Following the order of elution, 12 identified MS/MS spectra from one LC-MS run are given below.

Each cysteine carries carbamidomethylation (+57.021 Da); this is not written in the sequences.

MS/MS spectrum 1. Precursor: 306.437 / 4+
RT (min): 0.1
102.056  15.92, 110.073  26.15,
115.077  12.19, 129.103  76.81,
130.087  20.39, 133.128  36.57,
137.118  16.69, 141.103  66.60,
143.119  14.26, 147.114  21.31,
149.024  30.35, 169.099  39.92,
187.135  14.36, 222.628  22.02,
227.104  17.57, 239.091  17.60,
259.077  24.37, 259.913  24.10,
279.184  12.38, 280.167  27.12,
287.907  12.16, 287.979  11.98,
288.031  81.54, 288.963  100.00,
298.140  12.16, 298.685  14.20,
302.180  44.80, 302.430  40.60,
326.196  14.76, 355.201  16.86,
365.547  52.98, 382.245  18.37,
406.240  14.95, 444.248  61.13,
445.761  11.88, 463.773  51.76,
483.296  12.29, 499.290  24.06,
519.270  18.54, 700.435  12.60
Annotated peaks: y1 at 147.114; y4 at 444.248; y4^2 at 222.628; y6 at 700.435; y8^2 at 463.773; y9^2 at 499.290; y10^3 at 365.547; b6^2 at 326.196; y1-H2O at 129.103; y1-NH3 at 130.087; y7-H2O^2 at 406.240; b3-H2O at 279.184; b3-NH3 at 280.167; precursor-NH3^4 at 302.180; internal APE at 298.140; internal PEK at 355.201; internal PEKK at 483.296; imm(E) at 102.056; precursor-NH3^4 iso1 at 302.430
Plausible peptides:
1. KPAPEKKPAEK [very high]
Calculated mass: 1221.7081 Da; Matched intensity: 48%; Protein: Large ribosomal subunit protein uL4 (RPL4, P36578); Order taken from the database: P4-E5, P8-E10

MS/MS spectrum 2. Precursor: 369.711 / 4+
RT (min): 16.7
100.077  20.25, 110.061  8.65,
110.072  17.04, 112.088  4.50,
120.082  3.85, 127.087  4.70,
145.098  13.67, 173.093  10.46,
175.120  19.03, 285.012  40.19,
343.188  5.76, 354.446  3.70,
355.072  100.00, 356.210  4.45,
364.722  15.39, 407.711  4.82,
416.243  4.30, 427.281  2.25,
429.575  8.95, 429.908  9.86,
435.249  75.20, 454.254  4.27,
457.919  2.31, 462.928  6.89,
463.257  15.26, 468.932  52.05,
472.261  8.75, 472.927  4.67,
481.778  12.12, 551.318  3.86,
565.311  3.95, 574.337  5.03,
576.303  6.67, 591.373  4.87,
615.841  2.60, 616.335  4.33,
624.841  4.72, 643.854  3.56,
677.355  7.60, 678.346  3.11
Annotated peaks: y1 at 175.120; y4 at 591.373; y5^2 at 364.722; y7^2 at 481.778; y9^3 at 416.243; y10^3 at 435.249; y11^3 at 468.932; b2 at 173.093; y3-NH3 at 427.281; y5-NH3^2 at 356.210; y8-NH3^2 at 551.318; y10-NH3^2 at 643.854; a2 at 145.098; imm(H) at 110.072; imm(R-NH3) at 112.088; imm(F) at 120.082
Plausible peptides:
1. ATGQRPHHFLRR [very high]
Calculated mass: 1474.8018 Da; Matched intensity: 46%; Protein: Tryptophan--tRNA ligase, cytoplasmic (WARS1, P23381); Order taken from the database: Q4-R5, P6-H7, F9-R11

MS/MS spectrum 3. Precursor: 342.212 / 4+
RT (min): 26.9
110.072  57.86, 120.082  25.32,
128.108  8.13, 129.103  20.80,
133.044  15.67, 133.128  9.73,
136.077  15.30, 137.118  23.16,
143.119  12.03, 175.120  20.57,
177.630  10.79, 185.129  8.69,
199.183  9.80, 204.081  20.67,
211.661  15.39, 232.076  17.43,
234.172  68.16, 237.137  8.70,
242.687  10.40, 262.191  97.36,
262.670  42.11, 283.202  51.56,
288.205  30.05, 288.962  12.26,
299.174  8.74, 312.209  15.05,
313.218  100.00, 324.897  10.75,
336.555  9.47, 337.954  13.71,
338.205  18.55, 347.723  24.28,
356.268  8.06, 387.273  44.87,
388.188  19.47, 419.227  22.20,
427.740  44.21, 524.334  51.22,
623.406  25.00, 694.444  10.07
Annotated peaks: y1 at 175.120; y2 at 288.205; y3 at 387.273; y4 at 524.334; y4^2 at 262.670; y5 at 623.406; y5^2 at 312.209; y6 at 694.444; y6^2 at 347.723; y7^2 at 427.740; b2^2 at 129.103; y7-NH3^2 at 419.227; precursor-NH3^4 at 337.954; internal AL at 185.129; internal CA-CO at 204.081; internal CA at 232.076; internal VH at 237.137; imm(H) at 110.072; imm(C(cam)) at 133.044; precursor-NH3^4 iso1 at 338.205
Plausible peptides:
1. KKAALCAVHVIR [very high]
Calculated mass: 1364.8075 Da; Matched intensity: 49%; Protein: AP-1 complex subunit gamma-1 (AP1G1, O43747); Order taken from the database: A3-L5

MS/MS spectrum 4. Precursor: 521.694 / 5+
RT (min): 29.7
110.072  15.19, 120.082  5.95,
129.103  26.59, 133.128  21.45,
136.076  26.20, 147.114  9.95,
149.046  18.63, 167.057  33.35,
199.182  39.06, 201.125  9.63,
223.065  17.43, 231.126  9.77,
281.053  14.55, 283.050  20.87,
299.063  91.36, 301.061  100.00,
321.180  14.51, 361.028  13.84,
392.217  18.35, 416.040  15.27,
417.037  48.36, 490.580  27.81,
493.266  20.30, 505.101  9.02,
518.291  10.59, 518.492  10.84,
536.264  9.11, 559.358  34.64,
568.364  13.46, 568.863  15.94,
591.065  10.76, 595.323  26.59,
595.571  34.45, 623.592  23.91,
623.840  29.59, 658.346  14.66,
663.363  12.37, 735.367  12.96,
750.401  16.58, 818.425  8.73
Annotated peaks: y1 at 147.114; y3 at 321.180; y4 at 392.217; y5 at 493.266; y8 at 750.401; y14^2 at 735.367; y14^3 at 490.580; y15^3 at 536.264; b9^2 at 568.364; y1-H2O at 129.103; b9-H2O^2 at 559.358; a2 at 199.182; precursor-NH3^5 at 518.291; imm(H) at 110.072; imm(Y) at 136.076; precursor-NH3^5 iso1 at 518.492; b9^2 iso1 at 568.863
Plausible peptides:
1. IIYRKPVKHPSDEKYSGLTASSK [high]
Calculated mass: 2603.4071 Da; Matched intensity: 35%; Protein: Uncharacterized protein KIAA1143 (KIAA1143, Q96AT1); Order taken from the database: I1-K8, P10-Y15, S16-L18

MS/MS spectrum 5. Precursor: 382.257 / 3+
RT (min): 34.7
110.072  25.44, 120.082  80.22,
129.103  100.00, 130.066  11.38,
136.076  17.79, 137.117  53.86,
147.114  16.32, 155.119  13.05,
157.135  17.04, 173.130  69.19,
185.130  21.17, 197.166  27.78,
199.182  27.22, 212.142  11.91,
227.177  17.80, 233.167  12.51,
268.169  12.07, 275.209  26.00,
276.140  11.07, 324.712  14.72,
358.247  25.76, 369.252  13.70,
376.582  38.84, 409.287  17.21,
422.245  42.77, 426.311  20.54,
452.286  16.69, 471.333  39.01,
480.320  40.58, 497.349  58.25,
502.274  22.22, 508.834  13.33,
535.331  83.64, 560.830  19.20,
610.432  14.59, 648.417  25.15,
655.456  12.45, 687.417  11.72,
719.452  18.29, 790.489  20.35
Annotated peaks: y1 at 147.114; y2 at 275.209; y3 at 422.245; y4 at 535.331; y4^2 at 268.169; y5 at 648.417; y5^2 at 324.712; y6 at 719.452; y7 at 790.489; y8^2 at 452.286; y9^2 at 508.834; b4 at 426.311; b5 at 497.349; b6 at 610.432; y1-H2O at 129.103; y3-CH4SO at 358.247; y4-CH4SO at 471.333; y6-CH4SO at 655.456; b4-NH3 at 409.287; b5-NH3 at 480.320; precursor-NH3^3 at 376.582; internal LA-CO at 157.135; internal LA at 185.130; internal IL-CO at 199.182; internal IL at 227.177; internal M[Oxidation]K at 276.140; internal ILAA at 369.252
Plausible peptides:
1. KILAAIIM[Oxidation]KK [very high]
Calculated mass: 1143.7413 Da; Matched intensity: 67%; Protein: Double-stranded RNA-specific adenosine deaminase (ADAR, P55265); Order taken from the database: none

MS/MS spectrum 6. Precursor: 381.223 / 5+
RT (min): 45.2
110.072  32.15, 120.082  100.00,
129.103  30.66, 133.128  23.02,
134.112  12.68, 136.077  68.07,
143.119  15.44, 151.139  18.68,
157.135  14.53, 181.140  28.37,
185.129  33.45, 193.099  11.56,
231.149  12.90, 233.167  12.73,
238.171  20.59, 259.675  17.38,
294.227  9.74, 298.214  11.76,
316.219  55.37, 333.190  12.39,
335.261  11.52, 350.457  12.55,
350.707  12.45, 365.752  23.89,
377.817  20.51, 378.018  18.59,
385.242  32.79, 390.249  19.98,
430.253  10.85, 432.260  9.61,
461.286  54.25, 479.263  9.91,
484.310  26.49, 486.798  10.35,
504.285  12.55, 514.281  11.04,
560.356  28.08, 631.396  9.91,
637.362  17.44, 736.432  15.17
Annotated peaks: y3 at 390.249; y4 at 461.286; y4^2 at 231.149; y5 at 560.356; y6 at 631.396; b4 at 504.285; y1-H2O at 129.103; precursor-NH3^5 at 377.817; imm(H) at 110.072; imm(F) at 120.082; precursor-NH3^5 iso1 at 378.018
Plausible peptides:
1. KFLDAGHKLNFAVASRK [high]
Calculated mass: 1901.0636 Da; Matched intensity: 37%; Protein: Protein disulfide-isomerase A3 (PDIA3, P30101); Order taken from the database: K1-D4, A5-F11, S15-K17

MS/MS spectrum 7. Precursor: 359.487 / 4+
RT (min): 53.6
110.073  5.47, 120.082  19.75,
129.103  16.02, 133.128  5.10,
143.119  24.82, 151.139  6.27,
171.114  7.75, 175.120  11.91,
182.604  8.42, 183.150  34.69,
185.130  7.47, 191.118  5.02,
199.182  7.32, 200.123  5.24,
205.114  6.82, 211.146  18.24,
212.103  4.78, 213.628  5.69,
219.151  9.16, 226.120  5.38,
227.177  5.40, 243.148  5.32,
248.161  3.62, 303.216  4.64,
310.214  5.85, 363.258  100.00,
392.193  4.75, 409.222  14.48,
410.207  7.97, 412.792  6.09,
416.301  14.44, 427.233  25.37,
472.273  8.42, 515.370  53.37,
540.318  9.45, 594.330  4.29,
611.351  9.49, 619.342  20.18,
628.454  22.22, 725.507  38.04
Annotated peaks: y1 at 175.120; y2 at 303.216; y3 at 416.301; y4 at 515.370; y5 at 628.454; y6 at 725.507; y6^2 at 363.258; y7^2 at 412.792; b2 at 243.148; b4 at 427.233; b5 at 540.318; b6 at 611.351; b2-NH3 at 226.120; b4-H2O at 409.222; b4-NH3 at 410.207; b4-H2O^2 at 205.114; b6-NH3 at 594.330; internal AV-CO at 143.119; internal AV at 171.114; internal PI-CO at 183.150; internal IA at 185.130; internal PI at 211.146; internal NP at 212.103; internal VPI at 310.214
Plausible peptides:
1. KNPSIAVPIVLKR [very high]
Calculated mass: 1433.9082 Da; Matched intensity: 77%; Protein: Paired amphipathic helix protein Sin3a (SIN3A, Q96ST3); Order taken from the database: K1-N2, P3-S4

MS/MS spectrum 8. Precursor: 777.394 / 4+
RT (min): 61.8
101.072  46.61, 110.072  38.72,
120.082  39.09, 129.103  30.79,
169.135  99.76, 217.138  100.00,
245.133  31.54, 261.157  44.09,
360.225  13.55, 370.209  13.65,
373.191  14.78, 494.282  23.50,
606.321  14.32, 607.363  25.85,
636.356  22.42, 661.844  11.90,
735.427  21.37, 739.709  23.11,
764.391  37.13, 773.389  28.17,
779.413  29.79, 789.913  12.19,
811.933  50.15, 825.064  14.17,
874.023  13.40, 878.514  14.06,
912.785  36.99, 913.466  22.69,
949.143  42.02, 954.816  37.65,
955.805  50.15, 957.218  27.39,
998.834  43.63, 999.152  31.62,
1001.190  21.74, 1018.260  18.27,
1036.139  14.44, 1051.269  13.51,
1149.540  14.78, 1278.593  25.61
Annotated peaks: y2 at 261.157; y3 at 360.225; y6 at 764.391; y9 at 1149.540; y10 at 1278.593; y23^3 at 954.816; b2 at 245.133; b3 at 373.191; b13^2 at 789.913; y1-H2O at 129.103; a2 at 217.138; internal QLQ at 370.209; imm(Q) at 101.072; imm(H) at 110.072; imm(F) at 120.082
Plausible peptides:
1. LMQLQHEKAELEQHLEQEQEFQVNK [high]
Calculated mass: 3105.5189 Da; Matched intensity: 41%; Protein: Coiled-coil domain-containing protein 6 (CCDC6, Q16204); Order taken from the database: L1-M2, L4-Q13, H14-L15, Q17-Q19, E20-Q22, N24-K25

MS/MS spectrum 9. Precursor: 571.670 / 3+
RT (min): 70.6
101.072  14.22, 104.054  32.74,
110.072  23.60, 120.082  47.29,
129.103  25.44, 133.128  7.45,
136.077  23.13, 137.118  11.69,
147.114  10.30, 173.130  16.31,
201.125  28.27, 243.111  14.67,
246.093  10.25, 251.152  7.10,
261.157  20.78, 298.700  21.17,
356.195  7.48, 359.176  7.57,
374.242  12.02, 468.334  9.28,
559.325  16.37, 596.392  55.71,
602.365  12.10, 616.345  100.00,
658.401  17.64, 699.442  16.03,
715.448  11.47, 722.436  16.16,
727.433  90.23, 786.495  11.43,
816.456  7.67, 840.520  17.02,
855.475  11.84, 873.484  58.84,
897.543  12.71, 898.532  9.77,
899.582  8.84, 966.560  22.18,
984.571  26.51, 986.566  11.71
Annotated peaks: y1 at 147.114; y2 at 261.157; y3 at 374.242; y5 at 559.325; y6 at 616.345; y8 at 816.456; y9 at 873.484; y10 at 986.566; b4 at 468.334; b5 at 596.392; b5^2 at 298.700; b6 at 727.433; b7 at 840.520; b8 at 897.543; b9 at 984.571; y1-H2O at 129.103; y9-H2O at 855.475; b9-H2O at 966.560; a6 at 699.442; internal SL-CO at 173.130; internal SL at 201.125; internal GGQ at 243.111; internal QIN at 356.195; internal VQM at 359.176; imm(Q) at 101.072; imm(M) at 104.054
Plausible peptides:
1. IRVVQMLGSLGGQINK [very high]
Calculated mass: 1711.9767 Da; Matched intensity: 75%; Protein: DNA-dependent protein kinase catalytic subunit (PRKDC, P78527); Order taken from the database: I1-V4, G12-Q13

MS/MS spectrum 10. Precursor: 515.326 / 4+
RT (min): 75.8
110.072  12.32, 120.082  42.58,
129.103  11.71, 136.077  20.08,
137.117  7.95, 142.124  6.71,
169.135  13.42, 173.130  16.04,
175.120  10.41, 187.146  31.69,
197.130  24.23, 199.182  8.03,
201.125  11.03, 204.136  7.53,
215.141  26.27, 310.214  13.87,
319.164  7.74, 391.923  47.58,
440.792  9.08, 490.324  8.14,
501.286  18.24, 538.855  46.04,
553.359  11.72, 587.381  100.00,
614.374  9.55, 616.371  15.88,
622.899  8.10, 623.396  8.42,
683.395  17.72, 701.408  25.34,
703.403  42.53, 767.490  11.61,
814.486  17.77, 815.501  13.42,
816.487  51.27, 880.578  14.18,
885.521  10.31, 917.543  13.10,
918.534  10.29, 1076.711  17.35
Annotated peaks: y1 at 175.120; y4 at 553.359; y6 at 767.490; y7 at 880.578; y7^2 at 440.792; y8^2 at 490.324; y9 at 1076.711; y9^2 at 538.855; y10^2 at 587.381; y10^3 at 391.923; y11^2 at 622.899; b4 at 501.286; b5 at 614.374; b6 at 701.408; b7 at 814.486; b8 at 885.521; b6-H2O at 683.395; internal PV-CO at 169.135; internal IS-CO at 173.130; internal LT-CO at 187.146; internal PV at 197.130; internal IS at 201.125; internal LT at 215.141; internal PVL at 310.214; imm(H) at 110.072; y11^2 iso1 at 623.396
Plausible peptides:
1. KQMLISLAPPVLTLHLKR [very high]
Calculated mass: 2057.2547 Da; Matched intensity: 68%; Protein: Ubiquitin carboxyl-terminal hydrolase 16 (USP16, Q9Y5T5); Order taken from the database: K1-L4, T13-L14, H15-K17

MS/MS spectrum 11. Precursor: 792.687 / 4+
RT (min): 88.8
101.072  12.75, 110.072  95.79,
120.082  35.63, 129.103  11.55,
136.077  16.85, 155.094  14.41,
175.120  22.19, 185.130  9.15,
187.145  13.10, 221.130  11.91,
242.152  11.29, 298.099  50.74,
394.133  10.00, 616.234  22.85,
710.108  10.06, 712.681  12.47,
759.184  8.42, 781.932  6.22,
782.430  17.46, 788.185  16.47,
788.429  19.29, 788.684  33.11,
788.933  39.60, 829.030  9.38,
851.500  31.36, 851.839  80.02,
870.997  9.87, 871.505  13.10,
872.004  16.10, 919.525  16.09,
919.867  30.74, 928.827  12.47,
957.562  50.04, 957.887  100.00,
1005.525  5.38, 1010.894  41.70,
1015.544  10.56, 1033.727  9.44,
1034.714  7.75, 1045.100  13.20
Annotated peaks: y1 at 175.120; y9 at 1033.727; y14^2 at 829.030; y23^3 at 851.500; y25^3 at 919.525; y26^3 at 957.562; y27^3 at 1010.894; b2 at 298.099; b5 at 616.234; b3-H2O at 394.133; precursor-H2O^4 at 788.185; precursor-NH3^4 at 788.429; imm(H) at 110.072; imm(F) at 120.082; precursor-NH3^4 iso1 at 788.684; precursor-NH3^4 iso2 at 788.933; y23^3 iso1 at 851.839; y25^3 iso1 at 919.867
Plausible peptides:
1. HCNGFPAGAEVTNRPSPWRPLVLLIPLR [high]
Calculated mass: 3166.6975 Da; Matched intensity: 64%; Protein: Cysteine protease ATG4B (ATG4B, Q9Y4P1); Order taken from the database: G4-F5, P6-R14, P15-R19, P20-L27

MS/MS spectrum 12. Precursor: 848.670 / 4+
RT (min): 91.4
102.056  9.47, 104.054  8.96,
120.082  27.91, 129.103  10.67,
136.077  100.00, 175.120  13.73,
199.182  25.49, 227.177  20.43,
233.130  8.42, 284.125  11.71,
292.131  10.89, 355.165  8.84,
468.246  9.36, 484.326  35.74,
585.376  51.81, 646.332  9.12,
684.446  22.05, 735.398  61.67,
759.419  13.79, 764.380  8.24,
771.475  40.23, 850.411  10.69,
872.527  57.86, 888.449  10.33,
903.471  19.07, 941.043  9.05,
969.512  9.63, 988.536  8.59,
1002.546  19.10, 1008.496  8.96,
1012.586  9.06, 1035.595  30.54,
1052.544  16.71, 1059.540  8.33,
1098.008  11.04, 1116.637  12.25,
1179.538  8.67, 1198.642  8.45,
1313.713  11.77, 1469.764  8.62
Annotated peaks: y1 at 175.120; y4 at 484.326; y5 at 585.376; y6 at 684.446; y7 at 771.475; y8 at 872.527; y9 at 1035.595; y10 at 1198.642; b6 at 646.332; b7 at 759.419; imm(E) at 102.056; imm(M) at 104.054; imm(F) at 120.082; imm(Y) at 136.077
Plausible peptides:
1. GKNQAFIEMNTEEAANTMVNYYTSVTPVLR [high]
Calculated mass: 3390.6224 Da; Matched intensity: 55%; Protein: Polypyrimidine tract-binding protein 1 (PTBP1, P26599); Order taken from the database: G1-F6, E8-N20, P27-L29

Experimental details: The analysed material came from Homo sapiens. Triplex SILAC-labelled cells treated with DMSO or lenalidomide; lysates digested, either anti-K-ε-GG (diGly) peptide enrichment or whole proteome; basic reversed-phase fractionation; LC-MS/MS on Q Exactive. Conditions of this sample: extract: whole proteome; method: triplex SILAC (light/medium/heavy), basic reversed-phase fractionation, Q Exactive; silac mix: light DMSO, medium lenalidomide 1 uM, heavy lenalidomide 10 uM; fraction: 24. The digestion used trypsin. Fragmented by HCD.